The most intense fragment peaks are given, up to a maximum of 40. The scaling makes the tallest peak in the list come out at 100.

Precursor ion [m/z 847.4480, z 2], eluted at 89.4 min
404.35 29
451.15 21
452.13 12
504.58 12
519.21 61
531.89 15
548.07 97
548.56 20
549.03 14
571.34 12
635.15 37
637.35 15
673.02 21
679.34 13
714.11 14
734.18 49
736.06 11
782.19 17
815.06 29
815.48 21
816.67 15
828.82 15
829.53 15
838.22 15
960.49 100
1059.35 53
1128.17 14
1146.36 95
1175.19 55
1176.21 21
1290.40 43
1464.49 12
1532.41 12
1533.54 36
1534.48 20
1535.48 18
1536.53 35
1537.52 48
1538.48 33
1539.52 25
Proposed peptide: [+304.2071]-VDYM[+31.9898]DVSPK[+304.2071] (80%) or something unlisted (20%)
Measured neutral mass: 1692.881 Da
Assigned peaks: b5 960.49, y2 548.07, b7 1146.36, b2 519.21, y7 1175.19, b6 1059.35, y4 734.18, y8 1290.40, y3 635.15, b1 404.35, y1 451.15, y7+i 1176.21, parent-18(2+) 838.22

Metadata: organism=Bacillus phage SPO1. Protease for the digest: trypsin. Tandem mass spectra were obtained on Orbitrap Eclipse by means of CID fragmentation. MS2 resolution: low (0.5 m/z tolerance).